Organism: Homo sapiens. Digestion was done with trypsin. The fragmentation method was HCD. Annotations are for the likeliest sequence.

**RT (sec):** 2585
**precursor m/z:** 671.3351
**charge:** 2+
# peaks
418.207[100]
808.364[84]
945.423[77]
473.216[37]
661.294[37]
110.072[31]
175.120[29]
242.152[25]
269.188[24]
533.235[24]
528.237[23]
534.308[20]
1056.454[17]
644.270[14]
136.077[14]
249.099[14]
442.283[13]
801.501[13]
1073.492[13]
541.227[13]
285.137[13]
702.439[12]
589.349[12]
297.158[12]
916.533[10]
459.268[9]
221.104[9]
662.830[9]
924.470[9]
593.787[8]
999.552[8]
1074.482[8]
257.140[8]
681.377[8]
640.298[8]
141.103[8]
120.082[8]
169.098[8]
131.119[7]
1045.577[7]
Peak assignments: imm. H (110.072), imm. F (120.082), y1+ (175.120), int(LQ) (242.152), int(HF-CO) (257.140), b2+ (269.188), int(HF) (285.137), y4+ (418.207), y8++ (473.216), y9-H2O++ (528.237), y5+ (533.235), b4+ (534.308), y10++ (593.787), y6-NH3+ (644.270), y6+ (661.294), b5+ (681.377), y7+ (808.364), b7+ (924.470), y8+ (945.423), y9-NH3+ (1056.454), y9+ (1073.492)
Proposed peptide: (ac)-LLQHFQDGGER - near certain, 99%
Modifications: acetylation on the N-terminus
Cleavages seen: 8 of 10
Species: Homo sapiens
Precursor neutral mass: 1340.656 Da
Stretches of unproven order: G8-E10